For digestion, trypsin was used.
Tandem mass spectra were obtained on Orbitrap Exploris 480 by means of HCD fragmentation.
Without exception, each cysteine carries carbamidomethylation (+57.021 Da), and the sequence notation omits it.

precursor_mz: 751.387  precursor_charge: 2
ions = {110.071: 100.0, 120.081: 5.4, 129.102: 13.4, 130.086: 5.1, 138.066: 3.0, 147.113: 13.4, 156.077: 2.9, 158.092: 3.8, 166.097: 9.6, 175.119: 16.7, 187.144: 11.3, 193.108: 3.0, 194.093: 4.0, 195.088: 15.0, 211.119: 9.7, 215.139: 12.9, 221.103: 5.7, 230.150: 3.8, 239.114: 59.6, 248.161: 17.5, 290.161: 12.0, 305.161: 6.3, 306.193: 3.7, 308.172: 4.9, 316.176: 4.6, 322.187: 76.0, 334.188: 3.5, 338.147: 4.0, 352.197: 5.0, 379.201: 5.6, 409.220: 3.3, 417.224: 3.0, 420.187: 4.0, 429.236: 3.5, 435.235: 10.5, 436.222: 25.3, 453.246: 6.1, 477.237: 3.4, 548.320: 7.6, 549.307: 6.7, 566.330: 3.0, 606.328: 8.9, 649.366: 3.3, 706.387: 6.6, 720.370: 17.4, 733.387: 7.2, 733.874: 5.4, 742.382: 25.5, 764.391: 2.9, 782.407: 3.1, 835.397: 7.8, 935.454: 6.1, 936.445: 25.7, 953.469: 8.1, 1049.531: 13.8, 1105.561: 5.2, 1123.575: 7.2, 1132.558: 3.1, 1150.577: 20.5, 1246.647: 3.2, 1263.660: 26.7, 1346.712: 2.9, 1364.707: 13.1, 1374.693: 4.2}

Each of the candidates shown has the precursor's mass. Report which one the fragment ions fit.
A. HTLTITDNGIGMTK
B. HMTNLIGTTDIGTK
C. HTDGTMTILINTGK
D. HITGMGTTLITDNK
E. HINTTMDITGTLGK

Answer: A
The counts of b and y ions that match are 21 for A, 4 for B, 4 for C, 7 for D and 2 for E.

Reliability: 0.99
Fragment ions:
  110.071 imm(H)
  129.102 y1-H2O
  130.086 y1-NH3
  147.113 y1
  187.144 internal TL-CO
  211.119 a2
  215.139 internal TL
  221.103 b2-H2O
  230.150 y2-H2O
  239.114 b2
  248.161 y2
  334.188 b3-H2O
  352.197 b3
  379.201 y3
  435.235 b4-H2O
  436.222 y4
  453.246 b4
  477.237 b9^2
  548.320 b5-H2O
  549.307 y5
  566.330 b5
  606.328 y6
  649.366 b6-H2O
  720.370 y7
  742.382 parent-H2O^2
  764.391 b7-H2O
  782.407 b7
  835.397 y8
  935.454 b9-H2O
  936.445 y9
  953.469 b9
  1049.531 y10
  1105.561 b11-H2O
  1123.575 b11
  1132.558 y11-H2O
  1150.577 y11
  1263.660 y12
  1364.707 y13